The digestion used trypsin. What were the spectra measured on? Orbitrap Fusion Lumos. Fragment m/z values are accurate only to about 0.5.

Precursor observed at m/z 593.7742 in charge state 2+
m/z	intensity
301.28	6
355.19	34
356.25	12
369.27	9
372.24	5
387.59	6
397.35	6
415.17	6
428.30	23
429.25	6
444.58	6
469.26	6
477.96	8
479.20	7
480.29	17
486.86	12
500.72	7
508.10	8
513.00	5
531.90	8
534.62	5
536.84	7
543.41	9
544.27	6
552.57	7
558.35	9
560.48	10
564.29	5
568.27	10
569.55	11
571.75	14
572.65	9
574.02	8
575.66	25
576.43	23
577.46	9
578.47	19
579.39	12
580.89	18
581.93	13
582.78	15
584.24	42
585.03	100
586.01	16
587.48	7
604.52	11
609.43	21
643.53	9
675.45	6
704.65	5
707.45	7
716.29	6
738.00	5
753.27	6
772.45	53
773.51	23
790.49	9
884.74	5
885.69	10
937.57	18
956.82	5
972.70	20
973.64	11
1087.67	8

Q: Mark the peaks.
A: y4 = 480.29, y5 = 609.43, y6 = 772.45, y7 = 885.69, y8 = 972.70, y8^2+ = 486.86, y9 = 1087.67, b4 = 415.17, b5 = 578.47, b6 = 707.45, b4-H2O = 397.35, b5-H2O = 560.48, p-H2O^2+ = 585.03, y6 iso1 = 773.51, y8 iso1 = 973.64

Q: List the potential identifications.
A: VDSLYESMSR, probability 99%

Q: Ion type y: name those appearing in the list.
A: y4, y5, y6, y7, y8 and y9.

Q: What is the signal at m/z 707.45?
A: mz=707.45; ion=b6; description=the first 6 residues (VDSLYE), charge 1+